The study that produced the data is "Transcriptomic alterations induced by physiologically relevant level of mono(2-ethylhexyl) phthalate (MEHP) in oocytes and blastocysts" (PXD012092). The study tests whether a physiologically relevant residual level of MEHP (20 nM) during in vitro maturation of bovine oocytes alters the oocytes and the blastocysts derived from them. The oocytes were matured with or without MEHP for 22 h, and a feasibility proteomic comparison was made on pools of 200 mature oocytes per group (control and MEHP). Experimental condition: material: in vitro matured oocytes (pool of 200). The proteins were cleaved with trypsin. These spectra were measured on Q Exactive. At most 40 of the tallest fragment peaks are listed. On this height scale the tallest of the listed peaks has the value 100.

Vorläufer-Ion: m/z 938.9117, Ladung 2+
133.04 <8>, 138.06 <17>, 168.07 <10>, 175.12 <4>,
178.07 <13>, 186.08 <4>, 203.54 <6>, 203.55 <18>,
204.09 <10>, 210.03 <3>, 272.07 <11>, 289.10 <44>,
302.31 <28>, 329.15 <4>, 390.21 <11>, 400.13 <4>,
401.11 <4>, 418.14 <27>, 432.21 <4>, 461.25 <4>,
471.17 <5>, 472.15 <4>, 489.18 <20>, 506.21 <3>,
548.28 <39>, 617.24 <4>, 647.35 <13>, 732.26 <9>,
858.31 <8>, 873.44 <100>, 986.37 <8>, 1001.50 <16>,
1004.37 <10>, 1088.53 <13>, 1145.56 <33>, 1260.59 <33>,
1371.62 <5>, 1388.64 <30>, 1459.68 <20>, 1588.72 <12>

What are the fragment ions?
y1 175.12; y3 390.21; y4 461.25; y5 548.28; y6 647.35; y8 873.44; y9 1001.50; y10 1088.53; y11 1145.56; y12 1260.59; y13 1388.64; y14 1459.68; y15 1588.72; b2 289.10; b3 418.14; b4 489.18; b5 617.24; b6 732.26; b9 1004.37; y13-17 1371.62; b2-17 272.07; b3-18 400.13; b3-17 401.11; b4-18 471.17; b4-17 472.15; b8-18 858.31; b9-18 986.37; a1 133.04; QEA internal 329.15

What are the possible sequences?
C(+57.02)QEAQN(+0.98)GSQPEVSASQR - firm, 99%